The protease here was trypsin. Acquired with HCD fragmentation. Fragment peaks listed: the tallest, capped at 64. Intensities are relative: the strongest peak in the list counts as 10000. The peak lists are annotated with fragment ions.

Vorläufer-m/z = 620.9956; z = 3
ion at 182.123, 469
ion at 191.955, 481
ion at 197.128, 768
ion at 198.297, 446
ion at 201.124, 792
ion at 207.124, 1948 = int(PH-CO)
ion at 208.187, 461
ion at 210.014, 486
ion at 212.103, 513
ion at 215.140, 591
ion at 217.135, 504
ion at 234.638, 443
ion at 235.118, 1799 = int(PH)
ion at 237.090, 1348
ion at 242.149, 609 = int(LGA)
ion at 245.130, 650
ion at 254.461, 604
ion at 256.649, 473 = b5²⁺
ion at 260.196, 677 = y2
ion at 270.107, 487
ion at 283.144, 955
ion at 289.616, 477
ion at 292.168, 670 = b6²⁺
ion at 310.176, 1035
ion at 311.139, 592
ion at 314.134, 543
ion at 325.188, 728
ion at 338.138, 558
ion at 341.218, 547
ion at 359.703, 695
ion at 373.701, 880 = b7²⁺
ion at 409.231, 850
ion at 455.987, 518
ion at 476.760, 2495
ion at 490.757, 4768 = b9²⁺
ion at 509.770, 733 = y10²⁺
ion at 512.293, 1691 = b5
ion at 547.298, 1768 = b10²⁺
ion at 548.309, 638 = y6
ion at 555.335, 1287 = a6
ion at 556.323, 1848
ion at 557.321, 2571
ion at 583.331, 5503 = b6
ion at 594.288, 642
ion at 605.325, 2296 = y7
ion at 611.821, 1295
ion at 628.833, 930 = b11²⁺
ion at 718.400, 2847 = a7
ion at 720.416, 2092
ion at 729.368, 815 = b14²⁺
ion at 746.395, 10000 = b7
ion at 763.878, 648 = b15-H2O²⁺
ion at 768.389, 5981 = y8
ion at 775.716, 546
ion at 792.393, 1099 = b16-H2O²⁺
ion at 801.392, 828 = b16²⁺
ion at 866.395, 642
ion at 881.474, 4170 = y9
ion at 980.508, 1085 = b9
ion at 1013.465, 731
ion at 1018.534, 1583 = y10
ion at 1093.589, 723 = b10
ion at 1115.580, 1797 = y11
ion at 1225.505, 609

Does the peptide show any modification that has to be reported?
No reportable modification.

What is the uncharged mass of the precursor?
1859.965 Da, from (m/z − 1.00728) × 3.

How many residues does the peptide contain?
Its length is 18 residues.

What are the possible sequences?
RLGANAYPHLYGGSSGLK
ID confidence: high, 99%